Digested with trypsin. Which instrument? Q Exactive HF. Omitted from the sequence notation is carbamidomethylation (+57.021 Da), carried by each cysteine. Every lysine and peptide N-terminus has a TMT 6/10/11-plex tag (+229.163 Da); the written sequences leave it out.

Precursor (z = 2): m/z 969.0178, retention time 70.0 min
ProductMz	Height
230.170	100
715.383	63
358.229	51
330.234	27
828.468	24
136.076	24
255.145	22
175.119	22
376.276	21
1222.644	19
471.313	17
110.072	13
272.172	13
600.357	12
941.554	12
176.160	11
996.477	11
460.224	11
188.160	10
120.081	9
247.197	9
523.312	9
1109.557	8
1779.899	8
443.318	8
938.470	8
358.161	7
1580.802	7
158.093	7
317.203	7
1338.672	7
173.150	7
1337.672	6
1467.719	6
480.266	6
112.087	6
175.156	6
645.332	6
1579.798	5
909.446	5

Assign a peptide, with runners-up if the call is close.
QLEDIISTYGSAASPR [confident]

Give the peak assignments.
y1 +R 175.119 | y2 +P 272.172 | y7 645.332 | y9 +TY 909.446 | y10 +S 996.477 | y11 +I 1109.557 | y12 +I 1222.644 | y13 +D 1337.672 | y15 +LE 1579.798 | b1 +Q 358.229 | b2 +L 471.313 | b3 +E 600.357 | b4 +D 715.383 | b5 +I 828.468 | b6 +I 941.554 | y1-NH3 158.093 | y2-NH3 255.145 | a1 330.234 | a2 443.318 | int(LED) 358.161 | immonium R-NH3 112.087 | immonium Y 136.076 | whole tag 230.170 | y13 iso1 1338.672 | y15 iso1 1580.802